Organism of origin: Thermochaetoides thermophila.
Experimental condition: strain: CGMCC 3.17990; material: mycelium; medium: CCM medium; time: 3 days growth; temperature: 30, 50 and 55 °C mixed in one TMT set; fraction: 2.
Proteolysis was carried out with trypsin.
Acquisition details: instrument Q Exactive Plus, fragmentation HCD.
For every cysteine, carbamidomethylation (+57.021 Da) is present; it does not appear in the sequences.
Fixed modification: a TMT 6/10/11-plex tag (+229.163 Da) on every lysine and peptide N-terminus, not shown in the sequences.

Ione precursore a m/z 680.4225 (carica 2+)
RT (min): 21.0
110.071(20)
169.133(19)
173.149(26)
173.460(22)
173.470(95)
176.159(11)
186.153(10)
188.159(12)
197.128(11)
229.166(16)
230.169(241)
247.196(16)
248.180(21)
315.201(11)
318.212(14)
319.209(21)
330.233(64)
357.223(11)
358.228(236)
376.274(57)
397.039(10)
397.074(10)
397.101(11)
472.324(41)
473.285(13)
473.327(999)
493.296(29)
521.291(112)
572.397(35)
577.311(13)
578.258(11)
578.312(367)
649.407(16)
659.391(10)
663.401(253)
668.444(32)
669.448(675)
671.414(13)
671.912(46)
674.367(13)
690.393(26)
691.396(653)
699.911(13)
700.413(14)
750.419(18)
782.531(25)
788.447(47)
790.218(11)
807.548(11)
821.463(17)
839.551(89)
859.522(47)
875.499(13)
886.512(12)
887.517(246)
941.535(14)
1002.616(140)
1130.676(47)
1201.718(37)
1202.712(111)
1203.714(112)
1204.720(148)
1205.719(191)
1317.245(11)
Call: QYGIPVPK
Assignment confidence: confident, 99%
PTMs: only the fixed ones
Formula: C59[13C]8H108N12[15N]2O15
Theoretical neutral mass: 1358.8328 Da
Error: -1.7 ppm
Matched intensity: 78%
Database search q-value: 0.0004
Source protein: Succinate--CoA ligase [ADP-forming] subunit beta, mitochondrial (CTHT_0005390, G0RY46)
Location: 493-500
Species: Chaetomium thermophilum
Observed mass: 1358.830 Da
Fragment assignments:
m/z 473.327: y_2
m/z 669.448: y_4
m/z 691.396: b_4
m/z 578.312: b_3
m/z 663.401: a_4
m/z 887.517: b_6
m/z 230.169: tag ion
m/z 358.228: b_1
m/z 1002.616: y_7
m/z 521.291: b_2
m/z 839.551: y_6
m/z 330.233: a_1
m/z 376.274: y_1
m/z 788.447: b_5
m/z 859.522: a_6
m/z 671.912: precursor-NH3++
m/z 572.397: y_3
m/z 493.296: a_2
m/z 782.531: y_5
m/z 169.133: internal PV-CO
m/z 671.414: precursor-H2O++
m/z 674.367: b_4-NH3
m/z 197.128: internal PV